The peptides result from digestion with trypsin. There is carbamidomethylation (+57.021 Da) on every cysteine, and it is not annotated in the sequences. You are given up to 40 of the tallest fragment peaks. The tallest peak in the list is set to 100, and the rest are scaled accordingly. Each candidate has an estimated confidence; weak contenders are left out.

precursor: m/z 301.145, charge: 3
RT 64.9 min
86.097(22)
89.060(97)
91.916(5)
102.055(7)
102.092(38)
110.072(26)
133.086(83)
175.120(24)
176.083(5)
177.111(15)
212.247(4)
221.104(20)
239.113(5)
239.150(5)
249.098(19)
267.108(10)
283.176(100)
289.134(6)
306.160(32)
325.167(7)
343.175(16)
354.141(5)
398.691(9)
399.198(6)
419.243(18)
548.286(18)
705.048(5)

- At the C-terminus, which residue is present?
  R, that is, arginine.

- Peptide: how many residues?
  Residues: 7.

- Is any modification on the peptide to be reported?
  The answer is no.

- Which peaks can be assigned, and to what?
  y1 (175.120), y2 (306.160), y3 (419.243), y4 (548.286), y5²⁺ (343.175), b3 (354.141), y2-NH3 (289.134), y6-H2O²⁺ (398.691), imm L/I (86.097), imm E (102.055), imm H (110.072)

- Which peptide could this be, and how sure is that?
    SEHEIMR [high, 99%]

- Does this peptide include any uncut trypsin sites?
  The peptide contains none.

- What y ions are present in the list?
  y1, y2, y3, y4 and y5.

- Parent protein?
  NADP-specific glutamate dehydrogenase (gdhA, P55990, Helicobacter pylori), residues 135 to 141.